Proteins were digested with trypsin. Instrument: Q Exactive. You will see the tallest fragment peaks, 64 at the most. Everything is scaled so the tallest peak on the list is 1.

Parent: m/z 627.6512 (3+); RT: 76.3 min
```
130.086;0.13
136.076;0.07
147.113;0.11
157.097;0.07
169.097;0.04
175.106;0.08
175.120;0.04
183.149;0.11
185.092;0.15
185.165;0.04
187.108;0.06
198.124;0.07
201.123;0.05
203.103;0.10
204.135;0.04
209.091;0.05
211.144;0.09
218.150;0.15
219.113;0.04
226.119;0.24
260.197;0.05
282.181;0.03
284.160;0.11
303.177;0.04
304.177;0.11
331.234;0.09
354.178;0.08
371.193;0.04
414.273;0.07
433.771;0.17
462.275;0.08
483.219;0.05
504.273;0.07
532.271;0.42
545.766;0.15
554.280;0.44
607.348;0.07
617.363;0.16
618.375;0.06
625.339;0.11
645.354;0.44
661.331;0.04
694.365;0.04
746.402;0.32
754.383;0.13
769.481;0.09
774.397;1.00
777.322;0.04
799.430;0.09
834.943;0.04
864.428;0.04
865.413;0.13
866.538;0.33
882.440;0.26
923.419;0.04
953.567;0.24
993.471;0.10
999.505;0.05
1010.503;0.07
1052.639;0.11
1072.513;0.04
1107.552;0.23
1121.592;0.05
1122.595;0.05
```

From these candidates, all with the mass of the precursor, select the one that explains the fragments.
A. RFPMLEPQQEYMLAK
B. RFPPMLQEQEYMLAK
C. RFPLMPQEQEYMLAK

Choose A, RFPMLEPQQEYMLAK. b and y ions matched in the spectrum: 15 for A, 9 for B and 10 for C.

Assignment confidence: 99%
Annotated peaks:
ion	m/z
y1-NH3	130.086
imm. Y	136.076
y1	147.113
int. PQ-CO	198.124
y2-NH3	201.123
y2	218.150
int. PQ	226.119
b2	304.177
y3	331.234
int. PQQ	354.178
y4	462.275
int. EPQQ	483.219
a4	504.273
b4	532.271
y9-NH3++	545.766
y9++	554.280
a5	617.363
y5	625.339
b5	645.354
a6	746.402
y6	754.383
b6	774.397
int. PQQEYM	777.322
y7-H2O	864.428
y7-NH3	865.413
y7	882.440
y8-NH3	993.471
b8	999.505
y8	1010.503
y9	1107.552